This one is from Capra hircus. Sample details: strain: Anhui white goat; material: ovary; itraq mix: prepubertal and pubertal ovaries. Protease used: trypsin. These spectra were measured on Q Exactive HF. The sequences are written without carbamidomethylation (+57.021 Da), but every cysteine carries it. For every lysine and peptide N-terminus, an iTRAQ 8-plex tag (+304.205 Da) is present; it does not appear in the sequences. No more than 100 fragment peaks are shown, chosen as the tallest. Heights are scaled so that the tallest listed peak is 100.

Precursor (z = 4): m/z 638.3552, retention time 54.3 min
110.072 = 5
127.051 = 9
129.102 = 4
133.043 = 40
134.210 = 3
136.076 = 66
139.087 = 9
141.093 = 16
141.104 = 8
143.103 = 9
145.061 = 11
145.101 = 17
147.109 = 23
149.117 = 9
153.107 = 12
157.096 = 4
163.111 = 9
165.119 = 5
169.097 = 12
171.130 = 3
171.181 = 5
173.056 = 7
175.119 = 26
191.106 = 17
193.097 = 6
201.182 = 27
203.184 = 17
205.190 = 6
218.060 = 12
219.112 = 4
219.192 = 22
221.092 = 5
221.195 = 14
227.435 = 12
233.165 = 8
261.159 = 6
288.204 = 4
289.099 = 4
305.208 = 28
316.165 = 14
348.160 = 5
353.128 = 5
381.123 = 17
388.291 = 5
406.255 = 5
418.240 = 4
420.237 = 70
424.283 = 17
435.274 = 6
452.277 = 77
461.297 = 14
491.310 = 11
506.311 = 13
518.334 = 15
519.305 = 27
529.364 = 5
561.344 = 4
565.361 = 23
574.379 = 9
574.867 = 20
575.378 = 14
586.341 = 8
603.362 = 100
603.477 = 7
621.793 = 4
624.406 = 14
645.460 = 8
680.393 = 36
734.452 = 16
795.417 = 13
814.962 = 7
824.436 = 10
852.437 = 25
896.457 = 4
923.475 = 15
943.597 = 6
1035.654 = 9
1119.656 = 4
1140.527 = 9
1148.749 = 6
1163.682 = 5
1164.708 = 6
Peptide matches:
* FLDN(+0.98)GACGYVLKPAFLR - very high
Elemental formula: C104[13C]14H184N28[15N]2O30S
Monoisotopic mass: 2549.3926 Da
Neutral mass: 2549.392 Da
Order not fixed by the main ion series: none
Fragment assignments: 175.12 [y1] | 288.20 [y2] | 435.27 [y3] | 506.31 [y4] | 603.36 [y5] | 1035.65 [y6] | 518.33 [y6 2+] | 1148.75 [y7] | 574.87 [y7 2+] | 624.41 [y8 2+] | 734.45 [y10 2+] | 452.28 [b1] | 565.36 [b2] | 680.39 [b3] | 795.42 [b4] | 852.44 [b5] | 923.48 [b6] | 1140.53 [b8] | 418.24 [y3-NH3] | 586.34 [y5-NH3] | 424.28 [a1] | 145.06 [internal N(+0.98)G-CO] | 169.10 [internal PA] | 173.06 [internal N(+0.98)G] | 193.10 [internal GY-CO] | 218.06 [internal CG] | 219.11 [internal AF] | 221.09 [internal GY] | 233.17 [internal FL-CO] | 261.16 [internal FL] | 316.17 [internal PAF] | 381.12 [internal CGY] | 645.46 [internal VLK] | 133.04 [immonium C(cam)] | 136.08 [immonium Y]